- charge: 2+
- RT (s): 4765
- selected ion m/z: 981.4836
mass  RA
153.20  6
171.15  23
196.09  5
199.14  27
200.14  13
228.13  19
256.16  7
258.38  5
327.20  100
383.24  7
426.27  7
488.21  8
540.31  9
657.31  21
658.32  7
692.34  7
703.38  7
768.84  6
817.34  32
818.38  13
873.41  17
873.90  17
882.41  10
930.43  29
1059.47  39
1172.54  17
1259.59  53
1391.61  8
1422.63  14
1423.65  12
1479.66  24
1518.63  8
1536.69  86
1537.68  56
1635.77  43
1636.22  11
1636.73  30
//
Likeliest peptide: VVQVGGYSLELC[Carbamidomethyl]GGC[Carbamidomethyl]HVK
Posterior probability: 0.99
Modifications: carbamidomethylation on C12 and carbamidomethylation on C15
Precursor mass error: +1.4 ppm
Bond coverage: 12 of 17
From protein: Alanine--tRNA ligase (alaS, A0ABN3ZBS1)
Protein positions: 657-674
Species: Bacillus atrophaeus
Residues whose order the peaks leave open: G13-C15, H16-K18
Fragment annotation:
327.20 → b3
1536.69 → y14
1259.59 → y11
1635.77 → y15
1059.47 → y9
817.34 → y7
930.43 → y8
199.14 → b2
1479.66 → y13
171.15 → a2
657.31 → y6
228.13 → int. VQ
1172.54 → y10
873.90 → y16-NH3++
873.41 → y16-H2O++
1422.63 → y12
200.14 → int. VQ-CO
818.38 → y15++
882.41 → y16++
540.31 → b6
383.24 → y3
703.38 → b7
426.27 → b4
768.84 → y14++

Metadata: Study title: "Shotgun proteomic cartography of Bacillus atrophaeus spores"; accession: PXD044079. Taxonomy: Bacillus atrophaeus ATCC 9372. Experimental condition: strain: ATCC 9372; material: spores; extract: SDS-PAGE single band, trypsin digest. Digestion was done with trypsin. Acquisition was done on Q Exactive HF.